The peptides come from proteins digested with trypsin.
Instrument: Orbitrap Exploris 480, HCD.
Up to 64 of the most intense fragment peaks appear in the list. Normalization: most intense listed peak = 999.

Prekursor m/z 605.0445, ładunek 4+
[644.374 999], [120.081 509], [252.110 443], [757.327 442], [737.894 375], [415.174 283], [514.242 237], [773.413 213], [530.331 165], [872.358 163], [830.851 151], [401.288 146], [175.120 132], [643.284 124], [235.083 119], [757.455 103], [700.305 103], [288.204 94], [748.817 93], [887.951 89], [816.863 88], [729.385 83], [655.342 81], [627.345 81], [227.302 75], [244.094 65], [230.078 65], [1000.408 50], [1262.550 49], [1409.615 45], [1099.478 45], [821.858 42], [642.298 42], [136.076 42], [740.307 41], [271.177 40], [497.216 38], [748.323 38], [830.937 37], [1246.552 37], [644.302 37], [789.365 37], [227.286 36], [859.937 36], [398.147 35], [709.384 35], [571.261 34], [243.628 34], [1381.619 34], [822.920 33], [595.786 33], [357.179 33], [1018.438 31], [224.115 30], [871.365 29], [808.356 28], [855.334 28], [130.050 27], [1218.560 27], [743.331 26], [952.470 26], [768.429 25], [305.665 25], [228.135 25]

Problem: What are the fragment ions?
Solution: 175.120 y1 | 288.204 y2 | 401.288 y3 | 530.331 y4 | 644.374 y5 | 757.455 y6 | 709.384 y11^2 | 737.894 y12^2 | 773.413 y13^2 | 887.951 y16^2 | 952.470 y17^2 | 252.110 b2 | 415.174 b3 | 514.242 b4 | 643.284 b5 | 700.305 b6 | 757.327 b7 | 872.358 b8 | 1000.408 b10 | 271.177 y2-NH3 | 627.345 y5-NH3 | 729.385 y12-NH3^2 | 235.083 b2-NH3 | 398.147 b3-NH3 | 497.216 b4-NH3 | 740.307 b7-NH3 | 855.334 b8-NH3 | 748.323 b14-H2O^2 | 748.817 b14-NH3^2 | 821.858 b15-H2O^2 | 224.115 a2 | 228.135 internal IN | 230.078 internal GGD | 244.094 internal EN | 357.179 internal INE | 120.081 imm. F | 136.076 imm. Y

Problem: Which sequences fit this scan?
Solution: NHYVEGGDAGNRENFINELIR
P(correct): 99%
Other candidates: none found

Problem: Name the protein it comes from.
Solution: Large ribosomal subunit protein uL30y (RPL7B, P60040), residues 219 to 239.

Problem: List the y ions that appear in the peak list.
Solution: y1, y2, y3, y4, y5, y6, y11, y12, y13, y16 and y17.

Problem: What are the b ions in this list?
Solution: b2, b3, b4, b5, b6, b7, b8 and b10.